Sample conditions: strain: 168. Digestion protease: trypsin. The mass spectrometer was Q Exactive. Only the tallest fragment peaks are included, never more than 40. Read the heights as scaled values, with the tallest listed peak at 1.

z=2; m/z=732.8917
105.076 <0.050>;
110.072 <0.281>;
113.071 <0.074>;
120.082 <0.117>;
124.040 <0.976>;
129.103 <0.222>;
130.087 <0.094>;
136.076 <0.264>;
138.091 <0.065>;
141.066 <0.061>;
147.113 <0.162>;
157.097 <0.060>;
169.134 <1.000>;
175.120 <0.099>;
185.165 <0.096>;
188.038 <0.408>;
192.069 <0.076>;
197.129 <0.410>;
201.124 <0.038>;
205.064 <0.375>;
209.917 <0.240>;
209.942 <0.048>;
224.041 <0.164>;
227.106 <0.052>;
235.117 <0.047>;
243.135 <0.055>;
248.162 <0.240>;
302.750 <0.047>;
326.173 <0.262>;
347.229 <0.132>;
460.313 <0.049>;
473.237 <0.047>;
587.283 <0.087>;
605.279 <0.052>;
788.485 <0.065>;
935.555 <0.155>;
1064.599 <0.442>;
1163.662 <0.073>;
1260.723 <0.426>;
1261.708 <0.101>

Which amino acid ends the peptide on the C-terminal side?
K, that is, lysine.

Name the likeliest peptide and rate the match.
- GM[+15.9949]PVEFNTLIVTK (confidence 99%)

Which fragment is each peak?
F immonium: 120.08
y1-H2O+: 129.10
y1-NH3+: 130.09
b2-CH4SO+: 141.07
y1+: 147.11
b2+: 205.06
y2+: 248.16
internal PVE: 326.17
y3+: 347.23
y4+: 460.31
internal PVEF: 473.24
internal PVEFN: 587.28
y7+: 788.49
y8+: 935.56
y9+: 1064.60
y10+: 1163.66
y11+: 1260.72